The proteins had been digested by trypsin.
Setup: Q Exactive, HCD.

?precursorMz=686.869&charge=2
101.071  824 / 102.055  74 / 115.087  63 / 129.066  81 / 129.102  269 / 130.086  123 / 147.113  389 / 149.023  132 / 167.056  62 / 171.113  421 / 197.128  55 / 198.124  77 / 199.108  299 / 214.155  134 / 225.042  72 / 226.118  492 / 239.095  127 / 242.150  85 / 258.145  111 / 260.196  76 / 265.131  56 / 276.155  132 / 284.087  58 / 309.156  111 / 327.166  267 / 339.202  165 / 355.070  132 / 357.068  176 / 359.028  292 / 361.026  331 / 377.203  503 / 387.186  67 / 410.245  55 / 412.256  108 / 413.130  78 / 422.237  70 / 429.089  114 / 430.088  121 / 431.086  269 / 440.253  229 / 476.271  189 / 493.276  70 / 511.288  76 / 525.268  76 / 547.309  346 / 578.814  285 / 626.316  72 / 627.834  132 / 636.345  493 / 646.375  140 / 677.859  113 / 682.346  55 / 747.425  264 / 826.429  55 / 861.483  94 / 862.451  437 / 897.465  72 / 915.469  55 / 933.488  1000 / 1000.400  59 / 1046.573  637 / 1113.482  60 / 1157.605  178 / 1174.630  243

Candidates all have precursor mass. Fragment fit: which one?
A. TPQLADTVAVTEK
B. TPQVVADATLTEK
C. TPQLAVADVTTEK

Select A (TPQLADTVAVTEK).

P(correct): 99%
What each peak is: 101.07 (imm. Q) | 102.06 (imm. E) | 129.10 (y1-H2O) | 130.09 (y1-NH3) | 147.11 (y1) | 171.11 (a2) | 198.12 (int. PQ-CO) | 199.11 (b2) | 214.16 (int. QL-CO) | 226.12 (int. PQ) | 242.15 (int. QL) | 258.15 (y2-H2O) | 276.16 (y2) | 309.16 (b3-H2O) | 327.17 (b3) | 339.20 (int. PQL) | 377.20 (y3) | 387.19 (int. ADTV) | 412.26 (a4) | 422.24 (b4-H2O) | 440.25 (b4) | 476.27 (y4) | 493.28 (b5-H2O) | 511.29 (b5) | 525.27 (int. PQLAD) | 547.31 (y5) | 578.81 (y11-H2O++) | 626.32 (b6) | 627.83 (y12-NH3++) | 636.35 (y12++) | 646.38 (y6) | 677.86 (precursor-H2O++) | 747.43 (y7) | 826.43 (b8) | 862.45 (y8) | 897.47 (b9) | 915.47 (y9-H2O) | 933.49 (y9) | 1046.57 (y10) | 1157.61 (y11-NH3) | 1174.63 (y11)